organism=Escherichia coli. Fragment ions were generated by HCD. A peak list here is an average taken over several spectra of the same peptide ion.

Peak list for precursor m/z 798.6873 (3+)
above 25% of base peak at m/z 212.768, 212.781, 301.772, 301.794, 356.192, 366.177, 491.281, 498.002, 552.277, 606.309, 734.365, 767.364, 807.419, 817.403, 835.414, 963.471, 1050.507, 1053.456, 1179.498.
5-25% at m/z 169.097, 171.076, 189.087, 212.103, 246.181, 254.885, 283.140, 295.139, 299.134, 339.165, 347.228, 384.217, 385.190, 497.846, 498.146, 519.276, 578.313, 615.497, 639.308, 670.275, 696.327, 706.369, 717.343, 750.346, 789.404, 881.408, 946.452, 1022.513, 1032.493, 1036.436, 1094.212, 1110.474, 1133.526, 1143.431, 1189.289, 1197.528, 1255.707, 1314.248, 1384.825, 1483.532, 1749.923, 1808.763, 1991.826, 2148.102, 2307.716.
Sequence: APNTPASGANGDGSM(+15.99)SQTQS(+27.99)GSTVK
Match probability: 75%
Alternatives: APNTPASGANGDGSM(+15.99)SQTQSGS(+27.99)TVK - 20%
Localization is not certain.
Fragment assignments (top candidate): y10 1050.507, y8 835.414, y6 606.309, y7 734.365, y9 963.471, b6 552.277, y5 491.281, b14-H2O 1179.498, y8-H2O 817.403, b9 767.364, b12 1053.456, b4-H2O 366.177, b3 283.140, int PN 212.103, y10-H2O 1032.493, precursor++ 1197.528, int ST-H2O 171.076, b10 881.408, y3 347.228, b7 639.308, y2 246.181, b13 1110.474, y9-NH3 946.452, b2 169.097, y7-NH3 717.343, b12-NH3 1036.436, b8 696.327, b9-NH3 750.346, int ST 189.087, y11-CH4SO 1133.526